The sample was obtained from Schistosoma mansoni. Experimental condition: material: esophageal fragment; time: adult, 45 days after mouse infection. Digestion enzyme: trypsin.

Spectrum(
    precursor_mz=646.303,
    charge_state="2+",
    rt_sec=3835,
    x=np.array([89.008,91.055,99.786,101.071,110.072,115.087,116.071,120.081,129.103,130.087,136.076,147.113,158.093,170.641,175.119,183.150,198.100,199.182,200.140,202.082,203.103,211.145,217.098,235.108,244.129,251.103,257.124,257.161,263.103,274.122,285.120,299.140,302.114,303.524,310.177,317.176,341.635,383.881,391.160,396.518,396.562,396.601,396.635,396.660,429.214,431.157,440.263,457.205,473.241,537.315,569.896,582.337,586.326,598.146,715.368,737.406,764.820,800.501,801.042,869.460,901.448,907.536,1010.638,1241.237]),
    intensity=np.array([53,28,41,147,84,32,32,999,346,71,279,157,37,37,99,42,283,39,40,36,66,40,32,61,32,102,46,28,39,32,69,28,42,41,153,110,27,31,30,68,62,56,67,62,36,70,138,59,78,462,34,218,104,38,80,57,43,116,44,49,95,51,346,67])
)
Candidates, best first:
* GAFDWELYYK [99%]
PTMs: none
Theoretical neutral mass: 1290.5921 Da
Stretches of unproven order: G1-D4
Ions assigned: a2 (101.071), Imm-F (120.081), y1-H2O (129.103), y1-NH3 (130.087), Imm-Y (136.076), y1 (147.113), y2 (310.177), b4 (391.160), WEL internal (429.214), DWE internal (431.157), y3 (473.241), y4 (586.326), y5 (715.368), y6 (901.448)